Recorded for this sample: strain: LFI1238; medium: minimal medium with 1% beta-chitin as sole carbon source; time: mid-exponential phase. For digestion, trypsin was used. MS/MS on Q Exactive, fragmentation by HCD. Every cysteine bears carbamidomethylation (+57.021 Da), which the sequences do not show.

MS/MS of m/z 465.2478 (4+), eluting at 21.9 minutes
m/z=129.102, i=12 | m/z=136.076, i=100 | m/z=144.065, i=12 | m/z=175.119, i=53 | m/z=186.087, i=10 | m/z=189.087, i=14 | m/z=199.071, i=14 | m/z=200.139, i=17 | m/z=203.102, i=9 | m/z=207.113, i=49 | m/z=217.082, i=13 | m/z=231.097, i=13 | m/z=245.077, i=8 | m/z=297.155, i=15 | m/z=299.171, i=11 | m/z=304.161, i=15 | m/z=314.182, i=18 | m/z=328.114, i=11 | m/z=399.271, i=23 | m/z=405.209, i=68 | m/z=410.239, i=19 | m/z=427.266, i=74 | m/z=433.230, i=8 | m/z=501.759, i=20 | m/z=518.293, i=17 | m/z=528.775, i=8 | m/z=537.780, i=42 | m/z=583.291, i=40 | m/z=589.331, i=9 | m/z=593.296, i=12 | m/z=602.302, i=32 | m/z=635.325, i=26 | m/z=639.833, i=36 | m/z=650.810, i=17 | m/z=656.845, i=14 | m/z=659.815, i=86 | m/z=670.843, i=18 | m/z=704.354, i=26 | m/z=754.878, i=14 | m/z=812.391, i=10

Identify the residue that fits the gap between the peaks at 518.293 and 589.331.
A difference of 71.038 is observed; it matches alanine (A), residue mass 71.037.

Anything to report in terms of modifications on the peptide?
None to report.

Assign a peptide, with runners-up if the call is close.
KGQILDEAREEALTER
P(correct): 0.99

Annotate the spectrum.
y11²⁺ 659.815; b4 427.266; y3 405.209; y1 175.119; y9²⁺ 537.780; y10²⁺ 602.302; b11²⁺ 635.325; a4 399.271; b4-NH3 410.239; b3 314.182; b12²⁺ 670.843; y4 518.293; y11-H2O²⁺ 650.810; y2 304.161; b3-NH3 297.155; internal-DE-CO 217.082; internal-TE 231.097; y10-H2O²⁺ 593.296; internal-GQI 299.171; internal-GQ 186.087; y5 589.331; internal-TE-CO 203.102; y9-H2O²⁺ 528.775; internal-DE 245.077

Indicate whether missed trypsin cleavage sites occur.
No cut occurred after K1 and R9, so the count is 2.

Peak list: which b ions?
b3, b4, b11 and b12.

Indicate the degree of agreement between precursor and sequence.
m/z (calc) = 465.2471; error = +1.6 ppm.

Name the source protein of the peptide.
ATP synthase subunit b (atpF, B6EHU1), residues 83 to 98.